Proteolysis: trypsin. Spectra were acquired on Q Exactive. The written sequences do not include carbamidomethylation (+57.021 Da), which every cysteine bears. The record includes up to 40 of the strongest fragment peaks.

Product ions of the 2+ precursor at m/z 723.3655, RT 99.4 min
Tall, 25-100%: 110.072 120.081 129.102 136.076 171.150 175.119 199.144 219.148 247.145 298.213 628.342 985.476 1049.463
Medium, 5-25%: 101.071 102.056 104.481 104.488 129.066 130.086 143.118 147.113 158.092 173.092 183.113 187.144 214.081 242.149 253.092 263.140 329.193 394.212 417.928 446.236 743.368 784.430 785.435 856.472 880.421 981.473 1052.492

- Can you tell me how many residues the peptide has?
  13 amino acid residues.

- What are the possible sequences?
  VFFATHDPTTPGR [0.99]

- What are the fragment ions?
  175.119  y(1)
329.193  y(3)
628.342  y(6)
743.368  y(7)
880.421  y(8)
981.473  y(9)
247.145  b(2)
394.212  b(3)
158.092  y(1)-NH3
219.148  a(2)
173.092  internal AT
253.092  internal HD
110.072  imm. H
120.081  imm. F

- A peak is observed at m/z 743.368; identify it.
  m/z 743.368, ion y(7), the last 7 residues (DPTTPGR), charge 1+.

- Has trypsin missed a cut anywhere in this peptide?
  No missed cleavages.

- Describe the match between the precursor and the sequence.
  Theoretical m/z = 723.3622, thus error = +4.5 ppm.